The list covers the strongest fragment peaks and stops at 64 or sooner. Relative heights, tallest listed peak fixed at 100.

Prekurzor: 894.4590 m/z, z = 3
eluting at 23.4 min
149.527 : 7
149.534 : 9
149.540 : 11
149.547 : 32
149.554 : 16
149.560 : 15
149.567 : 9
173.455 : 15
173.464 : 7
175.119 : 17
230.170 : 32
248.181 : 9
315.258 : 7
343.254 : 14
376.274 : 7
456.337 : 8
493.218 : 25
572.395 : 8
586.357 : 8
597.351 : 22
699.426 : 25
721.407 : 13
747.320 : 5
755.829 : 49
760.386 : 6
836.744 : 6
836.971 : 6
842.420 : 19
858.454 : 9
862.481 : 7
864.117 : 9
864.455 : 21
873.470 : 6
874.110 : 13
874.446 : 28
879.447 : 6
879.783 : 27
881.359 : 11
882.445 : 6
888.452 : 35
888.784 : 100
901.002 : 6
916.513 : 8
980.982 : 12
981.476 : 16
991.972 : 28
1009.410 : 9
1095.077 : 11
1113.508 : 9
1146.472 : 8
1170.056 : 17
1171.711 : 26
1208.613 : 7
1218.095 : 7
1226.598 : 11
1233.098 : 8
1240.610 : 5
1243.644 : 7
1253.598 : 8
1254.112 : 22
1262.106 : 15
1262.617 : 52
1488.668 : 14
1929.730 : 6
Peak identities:
| m/z | ion |
|---|---|
| 175.119 | y1 |
| 493.218 | y4 |
| 881.359 | y7 |
| 1009.410 | y8 |
| 1146.472 | y9 |
| 1488.668 | y12 |
| 991.972 | y14^2+ |
| 1113.508 | y16^2+ |
| 1170.056 | y17^2+ |
| 343.254 | b1 |
| 456.337 | b2 |
| 699.426 | b4 |
| 597.351 | b6^2+ |
| 836.971 | b10^2+ |
| 901.002 | b11^2+ |
| 1095.077 | b14^2+ |
| 1254.112 | b17^2+ |
| 315.258 | a1 |
| 888.452 | precursor-H2O^3+ |
| 888.784 | precursor-NH3^3+ |
| 230.170 | tag ion |
Possible peptides:
1. (+229.16)-LLQDK(+229.16)DQLTHQMQEGTC(+57.02)R plus a sodium ion in place of a proton (+21.982 Da), site not determined, 0.90
From protein: Tektin-5 (TEKT5, Q96M29)
Location: 122-139
Observed mass: 2680.355 Da

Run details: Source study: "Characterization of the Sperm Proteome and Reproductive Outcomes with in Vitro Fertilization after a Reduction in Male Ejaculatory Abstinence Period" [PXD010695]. Species of origin: Homo sapiens. The peptides come from proteins digested with trypsin. Spectra were recorded on Orbitrap Fusion using HCD fragmentation.